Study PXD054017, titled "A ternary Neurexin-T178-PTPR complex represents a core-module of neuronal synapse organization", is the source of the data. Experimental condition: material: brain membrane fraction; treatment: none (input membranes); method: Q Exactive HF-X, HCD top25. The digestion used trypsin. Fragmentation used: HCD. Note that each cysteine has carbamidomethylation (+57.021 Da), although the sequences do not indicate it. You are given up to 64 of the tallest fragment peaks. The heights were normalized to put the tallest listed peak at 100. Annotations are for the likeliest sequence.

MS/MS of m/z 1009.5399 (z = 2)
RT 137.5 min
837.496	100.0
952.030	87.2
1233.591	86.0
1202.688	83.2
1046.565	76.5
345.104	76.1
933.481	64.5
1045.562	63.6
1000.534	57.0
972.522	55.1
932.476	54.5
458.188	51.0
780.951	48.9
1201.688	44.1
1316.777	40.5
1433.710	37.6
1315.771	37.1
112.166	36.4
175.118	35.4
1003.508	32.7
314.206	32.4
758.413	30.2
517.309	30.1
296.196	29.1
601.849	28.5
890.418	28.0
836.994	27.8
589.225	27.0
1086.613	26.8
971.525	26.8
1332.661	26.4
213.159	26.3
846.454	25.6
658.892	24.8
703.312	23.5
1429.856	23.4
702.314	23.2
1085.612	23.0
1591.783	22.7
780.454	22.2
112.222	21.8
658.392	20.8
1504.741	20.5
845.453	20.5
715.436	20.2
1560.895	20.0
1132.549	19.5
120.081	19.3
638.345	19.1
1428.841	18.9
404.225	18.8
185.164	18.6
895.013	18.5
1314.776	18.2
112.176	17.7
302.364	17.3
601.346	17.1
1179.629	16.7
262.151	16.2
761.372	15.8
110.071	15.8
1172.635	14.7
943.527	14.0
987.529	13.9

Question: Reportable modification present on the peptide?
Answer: Nope.

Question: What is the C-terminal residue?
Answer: Arginine (R).

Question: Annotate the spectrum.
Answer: [(1233.591, "y11"), (1000.534, "p-H2O(2+)"), (1433.710, "y13"), (175.118, "y1"), (1003.508, "y9"), (314.206, "b3"), (517.309, "y5"), (296.196, "b3-H2O"), (890.418, "y8"), (1332.661, "y12"), (213.159, "b2"), (1591.783, "y15"), (1504.741, "y14"), (1132.549, "y10"), (404.225, "y4"), (185.164, "a2"), (761.372, "y7")]

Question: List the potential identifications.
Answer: {"LVTLSATVTELEEDLGTAR": "near certain, 99%"}

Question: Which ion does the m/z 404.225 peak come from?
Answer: Peak m/z 404.225 -> y4: the last 4 residues (GTAR), charge 1+.

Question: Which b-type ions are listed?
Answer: b2 and b3.

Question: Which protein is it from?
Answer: Liprin-alpha-4 (Ppfia4, Q91Z80, Rattus norvegicus), residues 107 to 125 (not unique: other genes encoding it, 1).

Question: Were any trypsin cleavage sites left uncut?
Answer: The peptide contains none.